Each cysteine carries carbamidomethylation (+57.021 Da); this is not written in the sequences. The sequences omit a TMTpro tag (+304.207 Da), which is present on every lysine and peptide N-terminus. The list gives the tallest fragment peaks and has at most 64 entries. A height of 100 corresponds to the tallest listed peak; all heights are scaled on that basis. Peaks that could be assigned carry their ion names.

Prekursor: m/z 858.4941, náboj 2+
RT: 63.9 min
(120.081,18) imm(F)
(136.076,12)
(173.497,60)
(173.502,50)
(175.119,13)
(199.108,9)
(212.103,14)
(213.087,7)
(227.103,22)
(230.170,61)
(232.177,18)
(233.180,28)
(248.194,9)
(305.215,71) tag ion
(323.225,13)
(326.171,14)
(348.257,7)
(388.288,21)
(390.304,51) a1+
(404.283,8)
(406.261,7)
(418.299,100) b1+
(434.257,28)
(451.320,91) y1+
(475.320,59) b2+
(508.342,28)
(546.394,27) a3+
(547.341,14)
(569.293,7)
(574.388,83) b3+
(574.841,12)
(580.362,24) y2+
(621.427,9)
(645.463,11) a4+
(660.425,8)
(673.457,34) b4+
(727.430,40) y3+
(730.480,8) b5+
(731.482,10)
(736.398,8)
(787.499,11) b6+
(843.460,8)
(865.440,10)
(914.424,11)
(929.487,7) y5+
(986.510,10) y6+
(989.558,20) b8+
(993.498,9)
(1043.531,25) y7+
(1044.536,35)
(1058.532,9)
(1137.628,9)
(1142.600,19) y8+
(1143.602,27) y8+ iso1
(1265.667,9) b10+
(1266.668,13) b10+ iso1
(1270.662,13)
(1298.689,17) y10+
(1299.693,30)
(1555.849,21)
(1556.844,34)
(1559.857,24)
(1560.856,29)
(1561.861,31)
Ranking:
1. IGVVGGSDFEK, probability 99%
Modified residues: only the fixed ones
Chemical formula: C65[13C]14H128N14[15N]4O23
Calculated mass: 1714.9751 Da
Share of listed intensity explained: 50%
Bond coverage: 9 of 10
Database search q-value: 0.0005
Source protein: Phosphomannomutase (Pmm2, B5DF46)
Protein positions: 37-47
Species: Rattus norvegicus
Measured neutral mass: 1714.974 Da
Stretches of unproven order: S7-D8

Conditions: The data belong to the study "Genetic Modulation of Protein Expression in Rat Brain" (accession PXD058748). Origin (species): Rattus norvegicus. Sample details: material: whole brain. Digestion enzyme: trypsin. Precursors were fragmented using HCD; instrument: Orbitrap Fusion.